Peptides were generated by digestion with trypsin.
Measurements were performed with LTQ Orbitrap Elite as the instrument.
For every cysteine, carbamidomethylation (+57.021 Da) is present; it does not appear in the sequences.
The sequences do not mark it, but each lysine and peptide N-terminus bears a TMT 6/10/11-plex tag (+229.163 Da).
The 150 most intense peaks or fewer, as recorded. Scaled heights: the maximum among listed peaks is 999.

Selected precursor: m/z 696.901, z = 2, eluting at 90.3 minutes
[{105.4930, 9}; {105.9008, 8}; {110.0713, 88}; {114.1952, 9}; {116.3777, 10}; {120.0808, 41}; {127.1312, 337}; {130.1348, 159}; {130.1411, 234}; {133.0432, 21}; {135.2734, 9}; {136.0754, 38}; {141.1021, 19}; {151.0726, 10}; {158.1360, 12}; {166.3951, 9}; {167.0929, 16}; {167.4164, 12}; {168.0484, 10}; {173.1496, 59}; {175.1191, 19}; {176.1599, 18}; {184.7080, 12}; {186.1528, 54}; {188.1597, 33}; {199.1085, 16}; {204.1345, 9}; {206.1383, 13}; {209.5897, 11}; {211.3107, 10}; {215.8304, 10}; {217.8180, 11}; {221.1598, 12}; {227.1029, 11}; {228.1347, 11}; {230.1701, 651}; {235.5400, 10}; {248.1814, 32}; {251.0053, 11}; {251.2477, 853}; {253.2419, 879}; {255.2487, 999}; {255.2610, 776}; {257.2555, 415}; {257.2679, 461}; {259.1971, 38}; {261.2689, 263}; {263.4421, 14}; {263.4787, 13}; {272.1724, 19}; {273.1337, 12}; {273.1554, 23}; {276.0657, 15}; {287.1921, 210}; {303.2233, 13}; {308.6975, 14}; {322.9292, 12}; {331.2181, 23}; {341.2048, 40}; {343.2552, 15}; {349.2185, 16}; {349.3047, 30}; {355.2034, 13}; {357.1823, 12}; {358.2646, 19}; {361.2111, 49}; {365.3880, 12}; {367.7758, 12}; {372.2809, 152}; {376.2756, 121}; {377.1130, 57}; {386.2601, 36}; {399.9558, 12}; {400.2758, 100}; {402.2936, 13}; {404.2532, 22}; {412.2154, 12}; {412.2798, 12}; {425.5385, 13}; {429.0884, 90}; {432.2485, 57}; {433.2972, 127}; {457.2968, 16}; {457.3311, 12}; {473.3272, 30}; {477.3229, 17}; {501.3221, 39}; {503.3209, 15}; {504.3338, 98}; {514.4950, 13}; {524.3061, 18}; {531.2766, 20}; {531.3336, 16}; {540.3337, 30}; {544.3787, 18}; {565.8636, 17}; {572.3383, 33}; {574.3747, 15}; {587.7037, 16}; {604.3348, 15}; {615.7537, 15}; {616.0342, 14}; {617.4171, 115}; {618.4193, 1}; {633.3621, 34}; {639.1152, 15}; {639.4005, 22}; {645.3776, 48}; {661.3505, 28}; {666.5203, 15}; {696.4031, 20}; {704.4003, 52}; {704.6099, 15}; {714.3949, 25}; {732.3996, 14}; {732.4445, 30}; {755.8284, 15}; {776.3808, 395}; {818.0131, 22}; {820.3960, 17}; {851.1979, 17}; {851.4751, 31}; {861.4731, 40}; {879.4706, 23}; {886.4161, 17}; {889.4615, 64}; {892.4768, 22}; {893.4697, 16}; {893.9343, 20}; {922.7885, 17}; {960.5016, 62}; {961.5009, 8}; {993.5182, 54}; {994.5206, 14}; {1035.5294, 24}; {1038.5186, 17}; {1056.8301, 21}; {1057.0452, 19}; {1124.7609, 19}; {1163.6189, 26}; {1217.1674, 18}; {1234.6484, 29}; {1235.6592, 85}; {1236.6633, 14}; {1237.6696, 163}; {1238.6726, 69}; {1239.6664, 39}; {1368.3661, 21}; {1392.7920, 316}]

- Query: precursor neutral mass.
  1391.787 Da, found by subtracting 1.00728 from the m/z and multiplying the difference by 2.

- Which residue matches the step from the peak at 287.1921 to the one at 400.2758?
  The separation is 113.0837, consistent with leucine or isoleucine (L/I) at residue mass 113.0841.

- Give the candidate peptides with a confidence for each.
  1. GITCDIAGK - 0.99

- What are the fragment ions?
  127.13 [tag reporter] | 130.13 [tag reporter] | 130.14 [tag reporter] | 133.04 [immonium C(cam)] | 230.17 [cleaved tag] | 259.20 [a1] | 287.19 [b1] | 358.26 [y1-H2O] | 372.28 [a2] | 376.28 [y1] | 400.28 [b2] | 433.30 [y2] | 473.33 [a3] | 501.32 [b3] | 504.33 [y3] | 617.42 [y4] | 618.42 [y4 M+1] | 633.36 [a4] | 661.35 [b4] | 732.44 [y5] | 776.38 [b5] | 861.47 [a6] | 889.46 [b6] | 892.48 [y6] | 960.50 [b7] | 961.50 [b7 M+1] | 993.52 [y7] | 994.52 [y7 M+1] | 1392.79 [precursor]

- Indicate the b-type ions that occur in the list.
  b1, b2, b3, b4, b5, b6 and b7.

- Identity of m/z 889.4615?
  That's b6 at m/z 889.4615, in other words the first 6 residues (GITCDI), charge 1+.

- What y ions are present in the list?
  y1, y2, y3, y4, y5, y6 and y7.